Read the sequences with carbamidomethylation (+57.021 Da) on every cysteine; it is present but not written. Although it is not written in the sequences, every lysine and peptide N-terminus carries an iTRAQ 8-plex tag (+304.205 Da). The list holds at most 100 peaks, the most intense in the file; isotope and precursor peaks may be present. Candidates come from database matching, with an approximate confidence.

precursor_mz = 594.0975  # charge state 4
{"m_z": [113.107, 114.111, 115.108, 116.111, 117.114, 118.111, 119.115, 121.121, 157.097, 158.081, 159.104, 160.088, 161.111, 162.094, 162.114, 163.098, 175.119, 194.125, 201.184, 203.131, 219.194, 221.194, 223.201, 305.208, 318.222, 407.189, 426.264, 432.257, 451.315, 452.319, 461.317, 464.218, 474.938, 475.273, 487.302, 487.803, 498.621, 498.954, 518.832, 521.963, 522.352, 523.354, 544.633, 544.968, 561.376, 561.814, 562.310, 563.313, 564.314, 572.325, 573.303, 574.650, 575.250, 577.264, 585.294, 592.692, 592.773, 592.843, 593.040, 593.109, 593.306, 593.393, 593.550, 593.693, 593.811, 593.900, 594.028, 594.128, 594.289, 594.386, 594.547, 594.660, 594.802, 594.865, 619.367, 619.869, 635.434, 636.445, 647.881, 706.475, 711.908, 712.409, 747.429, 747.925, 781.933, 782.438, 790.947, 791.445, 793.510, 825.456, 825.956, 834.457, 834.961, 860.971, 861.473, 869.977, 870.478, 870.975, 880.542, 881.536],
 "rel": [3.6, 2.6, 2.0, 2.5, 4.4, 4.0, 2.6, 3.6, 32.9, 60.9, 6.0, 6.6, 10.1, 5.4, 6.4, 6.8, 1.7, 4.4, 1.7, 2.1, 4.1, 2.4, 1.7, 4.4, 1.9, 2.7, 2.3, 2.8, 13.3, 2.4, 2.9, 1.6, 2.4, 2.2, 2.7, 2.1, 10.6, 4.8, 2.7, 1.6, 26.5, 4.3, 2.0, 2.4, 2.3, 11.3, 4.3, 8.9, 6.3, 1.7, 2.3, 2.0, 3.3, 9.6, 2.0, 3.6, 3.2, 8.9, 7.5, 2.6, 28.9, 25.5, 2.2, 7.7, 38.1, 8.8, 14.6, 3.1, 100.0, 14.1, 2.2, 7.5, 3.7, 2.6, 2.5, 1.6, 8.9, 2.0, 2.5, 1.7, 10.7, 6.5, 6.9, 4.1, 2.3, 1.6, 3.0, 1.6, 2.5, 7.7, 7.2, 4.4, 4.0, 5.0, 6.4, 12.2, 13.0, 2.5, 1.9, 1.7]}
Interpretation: ALKDSNGQASSAIAK (confidence 99%)
Elemental formula: C81[13C]21H177N28[15N]3O32; Calculated mass: 2372.3792 Da; Intensity explained: 27%; Precursor neutral mass: 2372.361 Da
Annotation:
tag reporter 113.107
tag reporter 114.111
tag reporter 115.108
tag reporter 116.111
tag reporter 117.114
tag reporter 118.111
tag reporter 119.115
tag reporter 121.121
y3++ 318.222
y6-NH3++ 432.257
y1 451.315
y1 isotope 452.319
b3++ 461.317
b4++ 518.832
y2 522.352
y2 isotope 523.354
b6++ 619.367
b6++ isotope 619.869
y3 635.434
b7++ 647.881
y4 706.475
b8++ 711.908
b8++ isotope 712.409
b9++ 747.429
b9++ isotope 747.925
b10-H2O++ 781.933
b10-H2O++ isotope 782.438
b10++ 790.947
b10++ isotope 791.445
y5 793.510
b11-H2O++ 825.456
b11-H2O++ isotope 825.956
b11++ 834.457
b11++ isotope 834.961
b12-H2O++ 860.971
b12-NH3++ 861.473
b12++ 869.977
b12++ isotope 870.478
b12++ 2nd isotope 870.975
y6 880.542

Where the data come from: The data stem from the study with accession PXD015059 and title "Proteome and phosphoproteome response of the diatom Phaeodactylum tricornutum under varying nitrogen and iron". Origin (species): Phaeodactylum tricornutum. Experimental condition: material: cells. Digestion enzyme: trypsin. The experiment used LTQ Orbitrap Velos as its mass spectrometer.